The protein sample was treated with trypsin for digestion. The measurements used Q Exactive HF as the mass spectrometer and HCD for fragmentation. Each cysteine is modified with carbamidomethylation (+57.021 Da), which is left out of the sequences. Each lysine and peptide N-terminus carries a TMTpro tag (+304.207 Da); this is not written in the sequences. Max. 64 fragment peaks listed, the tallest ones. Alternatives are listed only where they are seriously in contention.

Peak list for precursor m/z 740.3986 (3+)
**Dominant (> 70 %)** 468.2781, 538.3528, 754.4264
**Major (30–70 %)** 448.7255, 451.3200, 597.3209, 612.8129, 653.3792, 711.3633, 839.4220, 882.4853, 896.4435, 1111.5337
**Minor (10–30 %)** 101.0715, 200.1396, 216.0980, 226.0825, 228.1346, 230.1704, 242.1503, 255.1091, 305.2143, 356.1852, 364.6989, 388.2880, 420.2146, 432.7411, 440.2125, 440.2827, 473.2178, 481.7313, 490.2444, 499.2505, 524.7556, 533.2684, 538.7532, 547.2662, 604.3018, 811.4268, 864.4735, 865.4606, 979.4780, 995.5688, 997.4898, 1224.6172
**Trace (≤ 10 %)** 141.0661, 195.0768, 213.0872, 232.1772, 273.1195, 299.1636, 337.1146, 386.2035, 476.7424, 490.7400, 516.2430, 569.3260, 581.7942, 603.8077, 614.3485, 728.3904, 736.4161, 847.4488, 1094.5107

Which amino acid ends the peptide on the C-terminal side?
Lysine (K).

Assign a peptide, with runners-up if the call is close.
YENQGTNLLQTDSK (99%)

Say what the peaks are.
538.3528 = y2+, 754.4264 = y4+, 468.2781 = b1+, 597.3209 = b2+, 711.3633 = b3+, 653.3792 = y3+, 451.3200 = y1+, 839.4220 = b4+, 1111.5337 = b7+, 882.4853 = y5+, 896.4435 = b5+, 865.4606 = y5-NH3+, 305.2143 = cleaved tag, 997.4898 = b6+, 864.4735 = y5-H2O+, 101.0715 = Imm-Q, 995.5688 = y6+, 1224.6172 = b8+, 200.1396 = internal NL-CO, 432.7411 = y5-H2O++, 242.1503 = internal LQ, 979.4780 = b6-H2O+, 216.0980 = internal TN, 255.1091 = internal GTN-H2O, 440.2827 = a1+, 228.1346 = internal NL, 811.4268 = a4+, 273.1195 = internal GTN, 736.4161 = y4-H2O+, 1094.5107 = b7-NH3+, 569.3260 = a2+, 386.2035 = internal GTNL

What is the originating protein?
Glutathione S-transferase F2 (GSTF2, P46422), residues 79 to 92 (shared; other genes: 2).

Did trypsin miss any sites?
None present.

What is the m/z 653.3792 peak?
m/z 653.3792 represents y3+, namely the last 3 residues (DSK), charge 1+.